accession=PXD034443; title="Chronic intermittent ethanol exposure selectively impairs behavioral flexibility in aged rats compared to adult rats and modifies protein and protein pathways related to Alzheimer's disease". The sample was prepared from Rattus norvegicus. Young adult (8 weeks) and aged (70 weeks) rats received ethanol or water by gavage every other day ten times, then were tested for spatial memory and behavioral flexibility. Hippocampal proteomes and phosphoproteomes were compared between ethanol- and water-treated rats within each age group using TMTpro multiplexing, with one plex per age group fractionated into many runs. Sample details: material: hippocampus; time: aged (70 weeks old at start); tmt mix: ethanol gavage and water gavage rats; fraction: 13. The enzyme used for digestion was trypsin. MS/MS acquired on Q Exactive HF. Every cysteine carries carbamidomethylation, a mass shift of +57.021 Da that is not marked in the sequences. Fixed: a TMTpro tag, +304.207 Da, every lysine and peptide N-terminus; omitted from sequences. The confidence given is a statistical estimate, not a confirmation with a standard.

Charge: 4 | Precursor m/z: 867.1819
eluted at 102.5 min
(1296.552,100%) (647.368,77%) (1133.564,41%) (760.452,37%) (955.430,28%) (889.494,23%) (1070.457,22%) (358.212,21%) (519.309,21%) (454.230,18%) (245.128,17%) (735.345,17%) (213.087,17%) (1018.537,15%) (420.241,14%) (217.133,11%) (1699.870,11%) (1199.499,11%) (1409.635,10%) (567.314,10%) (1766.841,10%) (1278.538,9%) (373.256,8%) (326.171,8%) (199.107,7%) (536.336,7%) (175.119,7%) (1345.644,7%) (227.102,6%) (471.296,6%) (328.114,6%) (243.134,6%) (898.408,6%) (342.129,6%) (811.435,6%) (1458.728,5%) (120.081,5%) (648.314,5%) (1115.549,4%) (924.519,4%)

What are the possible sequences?
DVQLEEDPDLQLPFLLPEDGYSCDVVR
Estimated confidence: almost certain, 99%

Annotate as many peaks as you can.
175.119 = y1, 373.256 = y3, 648.314 = y5, 735.345 = y6, 898.408 = y7, 955.430 = y8, 1070.457 = y9, 1199.499 = y10, 1296.552 = y11, 1409.635 = y12, 1766.841 = y15, 420.241 = b1, 519.309 = b2, 647.368 = b3, 760.452 = b4, 889.494 = b5, 1018.537 = b6, 1133.564 = b7, 1345.644 = b9, 1458.728 = b10, 1699.870 = b12, 1278.538 = y11-H2O, 1115.549 = b7-H2O, 199.107 = internal-PE-CO, 213.087 = internal-DP, 217.133 = internal-PF-CO, 227.102 = internal-PE, 243.134 = internal-LE, 245.128 = internal-PF, 326.171 = internal-PDL, 328.114 = internal-DPD, 342.129 = internal-EDP, 358.212 = internal-LPF, 454.230 = internal-PDLQ, 471.296 = internal-LPFL, 567.314 = internal-PDLQL, 120.081 = immonium F

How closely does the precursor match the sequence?
Theoretical m/z = 867.1818, thus error = +0.1 ppm.